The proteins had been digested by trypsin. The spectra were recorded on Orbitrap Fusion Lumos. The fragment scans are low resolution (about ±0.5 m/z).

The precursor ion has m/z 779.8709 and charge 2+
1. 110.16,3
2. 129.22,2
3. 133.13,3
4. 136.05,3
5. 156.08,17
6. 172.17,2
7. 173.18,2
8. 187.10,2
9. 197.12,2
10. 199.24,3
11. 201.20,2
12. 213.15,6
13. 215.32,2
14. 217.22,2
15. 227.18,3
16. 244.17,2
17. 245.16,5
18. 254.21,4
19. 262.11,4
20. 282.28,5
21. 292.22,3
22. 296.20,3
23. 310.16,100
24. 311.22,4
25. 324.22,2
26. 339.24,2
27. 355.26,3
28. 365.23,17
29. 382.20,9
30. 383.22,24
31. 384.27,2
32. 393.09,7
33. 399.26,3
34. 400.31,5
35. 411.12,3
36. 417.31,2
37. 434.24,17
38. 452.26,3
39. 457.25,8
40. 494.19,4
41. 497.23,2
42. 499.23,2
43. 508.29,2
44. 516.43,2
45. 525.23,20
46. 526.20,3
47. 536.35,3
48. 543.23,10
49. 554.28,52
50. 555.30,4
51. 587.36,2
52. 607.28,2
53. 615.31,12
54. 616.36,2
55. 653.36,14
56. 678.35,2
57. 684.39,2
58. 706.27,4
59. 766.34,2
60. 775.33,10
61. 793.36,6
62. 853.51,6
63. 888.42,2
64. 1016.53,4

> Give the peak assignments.
110.16 imm(H); 136.05 imm(Y); 156.08 y1+; 213.15 y2+; 254.21 a3+; 282.28 b3+; 292.22 y3-H2O+; 310.16 y3+; 355.26 a4+; 365.23 b4-H2O+; 383.22 b4+; 384.27 b4+ isotope; 457.25 y4+; 525.23 b5-H2O+; 536.35 y5-H2O+; 543.23 b5+; 554.28 y5+; 555.30 y5+ isotope; 653.36 y6+; 706.27 b6+; 775.33 b7-H2O+; 793.36 b7+; 853.51 y8+; 888.42 b8-H2O+; 1016.53 y9+

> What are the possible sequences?
[-17.0265]-QGITC[+57.0215]YSLVPFPGH
Confidence in the match: near certain